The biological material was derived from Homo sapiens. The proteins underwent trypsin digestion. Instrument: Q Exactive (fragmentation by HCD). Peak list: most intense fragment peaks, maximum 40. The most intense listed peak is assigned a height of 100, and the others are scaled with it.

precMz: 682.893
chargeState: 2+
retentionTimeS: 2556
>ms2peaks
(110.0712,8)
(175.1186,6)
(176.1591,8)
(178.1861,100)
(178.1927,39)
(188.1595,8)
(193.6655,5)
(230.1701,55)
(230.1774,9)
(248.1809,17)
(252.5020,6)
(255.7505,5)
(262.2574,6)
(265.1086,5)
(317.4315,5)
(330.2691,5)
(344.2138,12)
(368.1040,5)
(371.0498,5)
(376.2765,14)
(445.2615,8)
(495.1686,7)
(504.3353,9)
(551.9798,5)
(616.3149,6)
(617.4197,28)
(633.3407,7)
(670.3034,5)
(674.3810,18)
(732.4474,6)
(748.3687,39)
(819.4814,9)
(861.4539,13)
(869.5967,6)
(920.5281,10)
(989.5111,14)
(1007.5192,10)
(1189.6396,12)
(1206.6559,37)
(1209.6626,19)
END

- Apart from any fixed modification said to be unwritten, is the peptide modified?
  Yes (a TMT 6/10/11-plex tag on the N-terminus and a TMT 6/10/11-plex tag on K8).

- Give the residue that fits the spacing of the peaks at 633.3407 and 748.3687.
  The two peaks differ by 115.0280; this matches aspartate (D), residue mass 115.0269.

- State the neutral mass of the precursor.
  1363.771 Da, obtained as 2 × (m/z − 1.00728).

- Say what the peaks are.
  376.2765	y1
504.3353	y2
617.4197	y3
732.4474	y4
819.4814	y5
920.5281	y6
344.2138	b1
445.2615	b2
633.3407	b4
748.3687	b5
861.4539	b6
989.5111	b7
616.3149	b4-NH3
674.3810	precursor-NH3 2+
230.1701	tag ion

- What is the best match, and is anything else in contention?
  [TMT6plex]-NTTSDLQK[TMT6plex], 99%